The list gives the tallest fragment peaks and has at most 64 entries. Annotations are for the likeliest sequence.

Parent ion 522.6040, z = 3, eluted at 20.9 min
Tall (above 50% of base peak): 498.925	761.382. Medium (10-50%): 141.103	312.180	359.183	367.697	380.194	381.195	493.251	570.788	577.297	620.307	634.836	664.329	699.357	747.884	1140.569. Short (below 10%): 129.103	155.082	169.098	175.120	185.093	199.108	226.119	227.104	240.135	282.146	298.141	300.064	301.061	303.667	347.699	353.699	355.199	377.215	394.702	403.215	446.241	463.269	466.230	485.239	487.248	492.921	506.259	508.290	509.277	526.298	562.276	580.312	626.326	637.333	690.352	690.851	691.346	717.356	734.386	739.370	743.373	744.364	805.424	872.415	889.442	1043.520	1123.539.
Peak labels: 175.120 [y1 +R]; 377.215 [y3 +TT]; 506.259 [y4 +E]; 577.297 [y5 +A]; 664.329 [y6 +S]; 761.382 [y7 +P]; 381.195 [y7++]; 889.442 [y8 +Q]; 1043.520 [y10 +GP]; 1140.569 [y11 +P]; 570.788 [y11++]; 634.836 [y12++ +K]; 699.357 [y13++ +E]; 747.884 [y14++ +P]; 498.925 [y14+++]; 169.098 [b2 +AP]; 298.141 [b3 +E]; 580.312 [b6 +KPG]; 805.424 [b8 +PQ]; 403.215 [b8++]; 743.373 [y7-H2O]; 872.415 [y8-NH3]; 485.239 [y9-NH3++]; 1123.539 [y11-NH3]; 562.276 [y11-NH3++]; 626.326 [y12-NH3++]; 690.352 [y13-H2O++]; 690.851 [y13-NH3++]; 739.370 [y14-NH3++]; 282.146 [b6-NH3++]; 394.702 [b8-NH3++]; 141.103 [a2]; 155.082 [internal PG]; 185.093 [internal PS]; 199.108 [internal PE-CO]; 226.119 [internal PQ]; 227.104 [internal PE]; 355.199 [internal PEK]; 380.194 [internal PGPQ]; 509.277 [internal PEKPG]
Rank 1: APEKPGPQPSAETTR
Est. probability: 99%
Modifications: none
Calculated monoisotopic mass: 1564.7845 Da
Matched intensity: 76%
Backbone bonds with an ion: 13 of 14
Protein match: Beta-arrestin-2 (ARRB2, P32121)
Protein positions: 175-189
Taxon: Homo sapiens
Residues whose order the peaks leave open: none

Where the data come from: The sample originates from Homo sapiens. Fragmentation method: HCD.